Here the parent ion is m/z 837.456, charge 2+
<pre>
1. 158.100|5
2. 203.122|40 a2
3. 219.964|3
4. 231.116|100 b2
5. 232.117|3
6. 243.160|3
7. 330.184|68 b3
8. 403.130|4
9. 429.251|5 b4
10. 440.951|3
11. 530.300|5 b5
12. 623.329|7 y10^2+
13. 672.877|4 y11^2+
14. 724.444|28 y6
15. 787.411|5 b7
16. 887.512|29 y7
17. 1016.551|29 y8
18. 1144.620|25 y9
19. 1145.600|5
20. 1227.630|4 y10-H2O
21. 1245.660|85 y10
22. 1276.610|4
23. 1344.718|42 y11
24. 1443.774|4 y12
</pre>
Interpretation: MVVVTQEYPRPVQK (secure)
Modifications: none | Elemental formula: C75H124N20O21S | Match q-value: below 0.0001 | Source protein: Small ribosomal subunit protein uS17 (rps17p, A0A060HH64) | Location: 46-59 | Species: Nitrososphaera viennensis | Precursor neutral mass: 1672.897 Da | Stretches of unproven order: M1-V2, P9-K14

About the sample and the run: In terms of species, the sample is from Nitrososphaera viennensis EN76. Experimental condition: strain: EN76; material: cells; treatment: copper limitation (TETA chelator); time: 13 days; extract: TRIzol protein extract. Digestion of the proteins employed trypsin. MS instrument: Q Exactive Plus. The software merged each recognised isotope cluster into one peak at charge 1.